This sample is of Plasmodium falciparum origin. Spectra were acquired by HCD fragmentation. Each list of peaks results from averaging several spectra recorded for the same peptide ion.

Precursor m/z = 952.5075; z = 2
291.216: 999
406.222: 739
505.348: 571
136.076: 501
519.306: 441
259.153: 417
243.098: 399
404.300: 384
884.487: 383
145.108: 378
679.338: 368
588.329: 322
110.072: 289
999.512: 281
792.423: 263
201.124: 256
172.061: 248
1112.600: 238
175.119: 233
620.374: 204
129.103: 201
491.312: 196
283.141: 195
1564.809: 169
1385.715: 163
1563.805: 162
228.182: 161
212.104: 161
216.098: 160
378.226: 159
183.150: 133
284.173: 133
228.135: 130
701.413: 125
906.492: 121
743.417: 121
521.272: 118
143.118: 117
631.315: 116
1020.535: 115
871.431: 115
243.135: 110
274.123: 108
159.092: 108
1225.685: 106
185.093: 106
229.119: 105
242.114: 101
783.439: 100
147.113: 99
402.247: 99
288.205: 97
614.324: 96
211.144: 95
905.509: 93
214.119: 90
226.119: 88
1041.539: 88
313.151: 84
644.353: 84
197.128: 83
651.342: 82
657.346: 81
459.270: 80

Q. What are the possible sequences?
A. (itraq4)-NFIC(cam)LIDTYDTLK(itraq4)
Est. probability: 99%

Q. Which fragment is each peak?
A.
y1: 291.216
y2: 404.300
y3: 505.348
y4: 620.374
y5: 783.439
y6: 884.487
y7: 999.512
y8: 1112.600
y9: 1225.685
y10: 1385.715
b1: 259.153
b2: 406.222
b3: 519.306
b4: 679.338
b5: 792.423
b6: 905.509
b7: 1020.535
a2: 378.226
a3: 491.312
a4: 651.342
ID-28 internal: 201.124
ID internal: 229.119
IC(cam) internal: 274.123
imm. Y: 136.076
tag ion: 145.108

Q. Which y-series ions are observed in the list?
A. y1, y2, y3, y4, y5, y6, y7, y8, y9 and y10.

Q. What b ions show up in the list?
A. b1, b2, b3, b4, b5, b6 and b7.